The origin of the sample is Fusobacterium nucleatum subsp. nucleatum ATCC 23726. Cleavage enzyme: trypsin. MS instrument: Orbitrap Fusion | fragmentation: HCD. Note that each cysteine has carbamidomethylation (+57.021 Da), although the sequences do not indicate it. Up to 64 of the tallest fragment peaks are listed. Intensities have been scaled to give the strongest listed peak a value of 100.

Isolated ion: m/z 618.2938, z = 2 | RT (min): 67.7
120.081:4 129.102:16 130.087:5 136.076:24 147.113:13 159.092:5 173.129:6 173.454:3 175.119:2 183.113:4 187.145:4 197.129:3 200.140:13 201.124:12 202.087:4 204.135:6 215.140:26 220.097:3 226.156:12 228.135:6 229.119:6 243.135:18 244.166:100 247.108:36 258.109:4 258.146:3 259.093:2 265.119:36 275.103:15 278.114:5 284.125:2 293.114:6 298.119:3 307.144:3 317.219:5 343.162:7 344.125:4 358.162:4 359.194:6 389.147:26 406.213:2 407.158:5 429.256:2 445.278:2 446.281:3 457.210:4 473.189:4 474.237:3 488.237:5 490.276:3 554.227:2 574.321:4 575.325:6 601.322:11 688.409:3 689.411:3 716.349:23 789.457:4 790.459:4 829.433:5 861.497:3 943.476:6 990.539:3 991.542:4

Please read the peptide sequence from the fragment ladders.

Precursor at m/z 618.2938 and 2+, hence neutral mass 1234.573 Da.

With water plus a proton (19.018) as the starting point, the y ladder from the C-terminus reads:
y1 147.113: +128.095 = K
y2 244.166: +97.053 = P
y3 359.194: +115.028 = D
y4 488.237: +129.043 = E
y5 601.322: +113.085 = L/I
y6 716.349: +115.027 = D
y7 829.433: +113.084 = L/I
y8 943.476: +114.043 = N
Between the last y ion and the whole peptide (MH+): 292.10 = a gap, perhaps E + Y

b-ion series, N-terminus onward, starting at 1.007 (a proton):
b2 293.114: +292.107 = a gap, perhaps E + Y
b3 407.158: +114.044 = N

What the steps support is <292.107>NLDLEDPK; they leave the rest open. Each L may be isoleucine.

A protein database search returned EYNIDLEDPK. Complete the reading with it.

- EY: calculated 292.106, observed 292.107
Total: 1234.572 Da calculated, 1234.573 Da from the precursor.

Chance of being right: 0.99
Annotation: 129.102 -> y1-H2O | 130.087 -> y1-NH3 | 136.076 -> imm Y | 147.113 -> y1 | 200.140 -> int. NI-CO | 201.124 -> int. ID-CO | 215.140 -> int. LE-CO | 226.156 -> y2-H2O | 228.135 -> int. NI | 229.119 -> int. ID | 243.135 -> int. LE | 244.166 -> y2 | 265.119 -> a2 | 275.103 -> b2-H2O | 278.114 -> int. YN | 293.114 -> b2 | 343.162 -> int. NID | 358.162 -> int. DLE | 359.194 -> y3 | 389.147 -> b3-H2O | 406.213 -> y7-H2O++ | 407.158 -> b3 | 473.189 -> int. DLED | 488.237 -> y4 | 601.322 -> y5 | 716.349 -> y6 | 829.433 -> y7 | 943.476 -> y8